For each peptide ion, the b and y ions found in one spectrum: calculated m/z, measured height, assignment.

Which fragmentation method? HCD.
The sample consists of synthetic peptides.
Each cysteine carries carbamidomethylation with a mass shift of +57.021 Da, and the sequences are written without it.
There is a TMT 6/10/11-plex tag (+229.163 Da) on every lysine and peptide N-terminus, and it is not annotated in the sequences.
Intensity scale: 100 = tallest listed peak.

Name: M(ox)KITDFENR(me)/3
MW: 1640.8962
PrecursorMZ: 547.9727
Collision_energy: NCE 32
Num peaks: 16
189.135 30 y1+
303.178 100 y2+
367.735 6 b2++
377.206 4 b1+
424.277 8 b3++
432.220 1 y3+
474.801 5 b4++
532.315 52 b5++
579.289 48 y4+
605.849 8 b6++
633.356 19 y8++
670.370 36 b7++
694.315 7 y5+
727.392 10 b8++
795.363 7 y6+
908.447 5 y7+

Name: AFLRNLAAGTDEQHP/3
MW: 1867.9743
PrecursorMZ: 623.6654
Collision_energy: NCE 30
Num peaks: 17
116.071 10 y1+
253.130 9 y2+
301.207 1 b1+
359.234 2 b4++
381.188 2 y3+
416.256 1 b5++
472.798 1 b6++
508.316 4 b7++
510.231 2 y4+
543.835 4 b8++
572.345 2 b9++
680.383 29 b11++
744.904 32 b12++
808.933 100 b13++
877.463 6 b14++
1086.662 1 b8+
1488.801 1 b12+

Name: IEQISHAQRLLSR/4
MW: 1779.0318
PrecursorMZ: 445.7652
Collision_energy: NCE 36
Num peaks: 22
175.119 22 y1+
262.151 6 y2+
327.530 15 y8+++
343.254 40 b1+
356.540 8 y9+++
375.235 6 y3+
386.743 9 y6++
422.262 54 y7++
431.581 2 b9+++
469.275 2 b10+++
472.297 74 b2+
488.319 11 y4+
490.791 53 y8++
504.787 2 b7++
534.307 100 y9++
590.849 16 y10++
600.355 68 b3+
646.867 3 b9++
654.878 3 y11++
713.440 9 b4+
719.400 4 y12++
800.472 5 b5+

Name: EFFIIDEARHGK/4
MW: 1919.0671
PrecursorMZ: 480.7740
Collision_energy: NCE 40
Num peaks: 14
285.682 13 y3++
359.213 57 b1+
363.732 2 y4++
376.276 11 y1+
399.251 33 y5++
433.297 25 y2+
463.772 40 y6++
506.281 100 b2+
521.286 61 y7++
570.356 24 y3+
577.828 50 y8++
634.370 9 y9++
653.350 85 b3+
766.434 16 b4+

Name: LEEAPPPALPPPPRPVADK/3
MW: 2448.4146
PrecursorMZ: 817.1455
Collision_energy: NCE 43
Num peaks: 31
343.254 43 b1+
376.276 46 y1+
379.734 2 y5++
472.297 58 b2+
491.303 4 y2+
506.311 2 y7++
554.837 5 y8++
562.340 7 y3+
601.339 100 b3+
603.364 13 y9++
651.890 33 y10++
661.408 2 y4+
672.377 93 b4+
708.432 3 y11++
743.951 1 y12++
758.461 19 y5+
769.429 13 b5+
792.477 6 y13++
841.004 8 y14++
866.482 1 b6+
889.530 4 y15++
1011.615 2 y7+
1034.572 6 b8+
1108.668 7 y8+
1147.656 7 b9+
1205.720 11 y9+
1302.773 27 y10+
1415.857 2 y11+
1486.894 2 y12+
1583.947 3 y13+
1681.000 1 y14+

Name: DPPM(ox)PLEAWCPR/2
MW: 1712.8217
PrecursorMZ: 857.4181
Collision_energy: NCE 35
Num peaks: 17
175.119 3 y1+
272.172 7 y2+
345.197 100 b1+
432.202 3 y3+
442.250 7 b2+
514.753 4 y8++
539.303 1 b3+
618.282 4 y4+
636.797 1 y10++
685.323 8 y11++
686.338 4 b4+
689.319 15 y5+
818.361 4 y6+
931.445 2 y7+
1028.498 17 y8+
1272.586 1 y10+
1369.639 5 y11+